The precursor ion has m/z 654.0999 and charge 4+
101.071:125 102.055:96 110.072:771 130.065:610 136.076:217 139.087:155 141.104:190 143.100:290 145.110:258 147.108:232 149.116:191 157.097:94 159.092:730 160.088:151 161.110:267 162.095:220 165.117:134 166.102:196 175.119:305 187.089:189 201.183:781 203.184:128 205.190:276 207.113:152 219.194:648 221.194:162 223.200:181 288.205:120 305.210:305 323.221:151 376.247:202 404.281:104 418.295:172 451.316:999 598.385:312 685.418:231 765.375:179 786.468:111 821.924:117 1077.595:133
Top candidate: [+304.2054]-ATGGGTVTQHANEIWTSFK[+304.2054]
P(correct): 90%
Other candidates: nothing close
Precursor error: -3.9 ppm
Matched intensity: 37%
Source protein: Si:ch211-137a8.4 (A0A3Q1GQ58)
Location: 394-412
Measured neutral mass: 2612.370 Da
Order taken from the database: T2-Q9, H10-W15
Fragment ions: 101.071 is immonium Q | 102.055 is immonium E | 110.072 is immonium H | 159.092 is immonium W | 305.210 is tag ion | 376.247 is b1+ | 451.316 is y1+ | 598.385 is y2+ | 685.418 is y3+ | 786.468 is y4+ | 1077.595 is b9+

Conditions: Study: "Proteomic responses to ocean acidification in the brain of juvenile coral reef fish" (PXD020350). Sample species: Acanthochromis polyacanthus. Sample details: material: whole brain; time: juvenile, 5 weeks old; extract: protein, tryptic peptides, SCX fractionated; mixed channels: control and elevated CO2 (short-term, long-term, inter-generational) for sensitive and tolerant parental phenotypes. The proteins had been digested by trypsin. MS used: Q Exactive HF.